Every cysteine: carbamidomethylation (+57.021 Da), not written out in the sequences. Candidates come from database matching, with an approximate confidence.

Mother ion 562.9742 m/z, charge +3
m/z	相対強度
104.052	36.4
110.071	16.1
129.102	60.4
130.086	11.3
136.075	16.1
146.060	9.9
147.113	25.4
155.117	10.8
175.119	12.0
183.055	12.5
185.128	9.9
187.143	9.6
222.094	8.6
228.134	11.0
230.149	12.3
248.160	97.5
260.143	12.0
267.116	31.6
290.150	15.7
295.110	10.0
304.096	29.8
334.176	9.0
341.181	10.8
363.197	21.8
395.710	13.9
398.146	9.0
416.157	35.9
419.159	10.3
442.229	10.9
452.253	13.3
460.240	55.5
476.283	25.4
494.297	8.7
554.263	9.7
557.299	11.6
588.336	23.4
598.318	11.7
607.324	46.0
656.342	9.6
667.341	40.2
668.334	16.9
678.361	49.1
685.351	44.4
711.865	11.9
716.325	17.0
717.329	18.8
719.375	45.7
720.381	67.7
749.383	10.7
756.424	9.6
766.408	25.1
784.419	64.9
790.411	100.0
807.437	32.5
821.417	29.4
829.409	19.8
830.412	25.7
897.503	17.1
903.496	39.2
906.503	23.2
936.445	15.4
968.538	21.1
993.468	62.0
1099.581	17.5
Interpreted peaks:
| m/z | ion |
|---|---|
| 104.052 | imm M |
| 129.102 | y1-18 |
| 130.086 | y1-17 |
| 147.113 | y1 |
| 155.117 | b1 |
| 185.128 | internal LA |
| 230.149 | y2-18 |
| 248.160 | y2 |
| 260.143 | internal MK |
| 334.176 | b7-18^2+ |
| 341.181 | internal KPD |
| 395.710 | y7^2+ |
| 442.229 | y4-18 |
| 452.253 | y8^2+ |
| 460.240 | y4 |
| 557.299 | p-17^3+ |
| 588.336 | y5 |
| 598.318 | b6 |
| 667.341 | b7-18 |
| 685.351 | b7 |
| 711.865 | b14-17^2+ |
| 719.375 | y6 |
| 720.381 | b14^2+ |
| 756.424 | a8 |
| 766.408 | b8-18 |
| 784.419 | b8 |
| 790.411 | y7 |
| 897.503 | b9 |
| 903.496 | y8 |
| 968.538 | b10 |
| 1099.581 | b11 |
Candidate: [Delta:H(2)C(2)]-KGDLTGSVLAMKPDTK (confidence 0.55)

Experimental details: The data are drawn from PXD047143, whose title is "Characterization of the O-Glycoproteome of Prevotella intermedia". Sample species: Prevotella intermedia ATCC 25611 = DSM 20706. The sample: strain: ATCC 25611. Digestion protease: trypsin. MS/MS acquired on Orbitrap Fusion Lumos.